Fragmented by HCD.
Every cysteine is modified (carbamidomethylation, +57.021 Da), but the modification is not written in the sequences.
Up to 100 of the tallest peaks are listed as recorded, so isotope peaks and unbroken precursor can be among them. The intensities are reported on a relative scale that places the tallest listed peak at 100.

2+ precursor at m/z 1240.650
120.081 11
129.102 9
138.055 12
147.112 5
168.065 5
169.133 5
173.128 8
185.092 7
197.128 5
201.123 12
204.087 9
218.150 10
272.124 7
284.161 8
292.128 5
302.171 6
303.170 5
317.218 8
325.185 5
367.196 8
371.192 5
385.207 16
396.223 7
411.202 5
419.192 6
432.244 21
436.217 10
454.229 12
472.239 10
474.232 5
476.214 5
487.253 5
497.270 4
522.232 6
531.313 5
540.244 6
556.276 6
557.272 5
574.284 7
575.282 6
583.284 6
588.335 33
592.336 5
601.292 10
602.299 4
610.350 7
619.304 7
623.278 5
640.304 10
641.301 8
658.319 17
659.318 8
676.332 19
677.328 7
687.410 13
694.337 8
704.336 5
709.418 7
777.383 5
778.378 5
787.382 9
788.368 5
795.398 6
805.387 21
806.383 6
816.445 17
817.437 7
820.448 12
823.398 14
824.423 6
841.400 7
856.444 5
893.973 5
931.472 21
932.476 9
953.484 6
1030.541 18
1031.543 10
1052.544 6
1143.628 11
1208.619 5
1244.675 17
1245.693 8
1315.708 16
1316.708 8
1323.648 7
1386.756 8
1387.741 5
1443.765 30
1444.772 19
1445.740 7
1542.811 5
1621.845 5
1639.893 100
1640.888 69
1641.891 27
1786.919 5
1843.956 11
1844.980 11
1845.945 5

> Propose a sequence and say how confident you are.
SLTTSFGFPVGAATLVDEVGVDVAK (almost certain, 99%)

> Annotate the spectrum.
1639.89 → y17+
1640.89 → y17+ 13C
588.34 → y6+
1443.77 → y15+
1641.89 → y17+ 13C2
432.24 → y4+
931.47 → y9+
676.33 → b7-H2O+
1444.77 → y15+ 13C
1030.54 → y10+
1244.68 → y12+
816.45 → y8+
385.21 → b4-H2O+
1315.71 → y13+
823.40 → b8-H2O+
687.41 → y7+
201.12 → b2+
820.45 → y17++
120.08 → immonium F
1143.63 → y11+
472.24 → b5-H2O+
1031.54 → y10+ 13C
218.15 → y2+
129.10 → y1-H2O+
932.48 → y9+ 13C
284.16 → b3-H2O+
317.22 → y3+
1386.76 → y14+
1316.71 → y13+ 13C
173.13 → a2+
694.34 → b7+
272.12 → GVD internal
619.30 → b6-H2O+
396.22 → PVGAA internal
841.40 → b8+
302.17 → b3+
169.13 → PV-CO internal
531.31 → y5+
197.13 → PV internal
325.19 → PVGA internal
147.11 → y1+
371.19 → VGVD internal
292.13 → SFG internal
893.97 → y18++
497.27 → PVGAAT internal

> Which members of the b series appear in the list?
b2, b3, b7 and b8.

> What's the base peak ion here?
Peak m/z 1639.893 -> y17+: the last 17 residues (PVGAATLVDEVGVDVAK), charge 1+.

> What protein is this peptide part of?
Trifunctional enzyme subunit alpha, mitochondrial (HADHA, P40939), residues 573 to 597.